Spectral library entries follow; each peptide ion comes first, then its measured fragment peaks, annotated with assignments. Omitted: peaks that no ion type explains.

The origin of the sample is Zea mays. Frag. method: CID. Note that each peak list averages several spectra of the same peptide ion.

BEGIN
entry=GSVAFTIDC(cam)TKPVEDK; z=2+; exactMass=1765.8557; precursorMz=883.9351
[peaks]
262.133 (24) "y2+"
315.157 (37) "b4+"
320.159 (24) "internal AFT"
391.186 (31) "y3+"
563.276 (41) "b6+"
587.297 (82) "y5+"
653.317 (24) "y11++"
653.809 (21) "y11++ iso1"
658.333 (35) "b7-H2O+"
715.393 (25) "y6+"
717.841 (64) "y12-H2O++"
726.842 (56) "y12++"
811.888 (23) "y14++"
816.436 (33) "y7+"
874.922 (27) "precursor-H2O++"
976.463 (62) "y8+"
1091.502 (100) "y9+"
1204.576 (60) "y10+"
1305.616 (80) "y11+"
1306.598 (33) "y11+ iso1"
1523.751 (28) "y13+"
END
Confidence in the match: 99%

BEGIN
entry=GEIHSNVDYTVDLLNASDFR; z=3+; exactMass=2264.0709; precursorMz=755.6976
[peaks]
316.144 (7) "internal TVD"
322.181 (10) "y2+"
437.207 (8) "b4+"
508.219 (7) "b9++"
524.238 (24) "b5+"
549.737 (16) "b10-H2O++"
558.743 (18) "b10++"
595.274 (30) "y5+"
599.273 (18) "b11-H2O++"
608.275 (5) "b11++"
656.785 (7) "b12-H2O++"
665.790 (40) "b12++"
692.292 (10) "y6-NH3+"
709.316 (100) "y6+"
713.327 (7) "b13-H2O++"
722.333 (16) "b13++"
737.348 (15) "b7+"
778.872 (6) "b14++"
805.372 (8) "y7-NH3+"
822.399 (61) "y7+"
852.372 (24) "b8+"
871.412 (7) "b16++"
935.482 (15) "y8+"
1015.434 (21) "b9+"
1050.508 (32) "y9+"
1098.470 (12) "b10-H2O+"
1116.482 (13) "b10+"
1149.575 (6) "y10+"
1330.575 (11) "b12+"
END
Confidence in the match: 99%

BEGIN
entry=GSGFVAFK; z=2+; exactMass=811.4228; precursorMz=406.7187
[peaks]
276.166 (8) "y2-H2O+"
294.176 (35) "y2+"
304.159 (20) "internal GFV"
306.174 (4) "y5++"
331.133 (6) "b4-H2O+"
365.212 (56) "y3+"
375.195 (15) "internal GFVA"
430.199 (6) "b5-H2O+"
464.278 (62) "y4+"
501.238 (12) "b6-H2O+"
611.347 (41) "y5+"
668.366 (100) "y6+"
755.401 (4) "y7+"
END
Confidence in the match: 99%

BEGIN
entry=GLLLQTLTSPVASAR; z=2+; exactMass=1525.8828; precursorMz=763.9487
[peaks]
284.191 (32) "b3+"
333.182 (6) "y3+"
355.227 (5) "internal LLQ"
369.279 (8) "a4+"
397.274 (18) "b4+"
404.220 (7) "y4+"
497.336 (7) "a5+"
525.332 (13) "b5+"
556.799 (9) "y11-H2O++"
565.803 (7) "y11++"
598.382 (6) "a6+"
600.337 (44) "y6+"
608.368 (10) "b6-H2O+"
609.357 (8) "b6-NH3+"
613.340 (8) "y12-H2O++"
622.344 (9) "y12++"
626.378 (22) "b6+"
669.881 (6) "y13-H2O++"
678.887 (4) "y13++"
687.368 (58) "y7+"
711.466 (4) "a7+"
721.449 (13) "b7-H2O+"
739.461 (12) "b7+"
754.934 (18) "precursor-H2O++"
788.414 (100) "y8+"
822.498 (6) "b8-H2O+"
840.507 (8) "b8+"
901.498 (56) "y9+"
909.530 (5) "b9-H2O+"
984.533 (5) "y10-H2O+"
1002.544 (80) "y10+"
1112.593 (6) "y11-H2O+"
1113.581 (9) "y11-NH3+"
1130.602 (49) "y11+"
1243.688 (9) "y12+"
END
Confidence in the match: 99%

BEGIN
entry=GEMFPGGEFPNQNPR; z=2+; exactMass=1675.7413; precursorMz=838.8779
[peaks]
272.165 (15) "y2+"
290.112 (7) "a3+"
318.106 (18) "b3+"
465.171 (15) "b4+"
514.248 (6) "y4+"
598.275 (5) "y11-NH3++"
606.781 (100) "y11++"
680.314 (29) "y12++"
680.825 (19) "y12++ iso1"
725.359 (30) "y6+"
830.368 (9) "precursor-NH3++"
872.432 (12) "y7+"
952.381 (12) "b9+"
1058.499 (8) "y9+"
1115.512 (11) "y10+"
1212.568 (35) "y11+"
1213.553 (18) "y11+ iso1"
1214.574 (14) "y11+ iso2"
END
Confidence in the match: 99%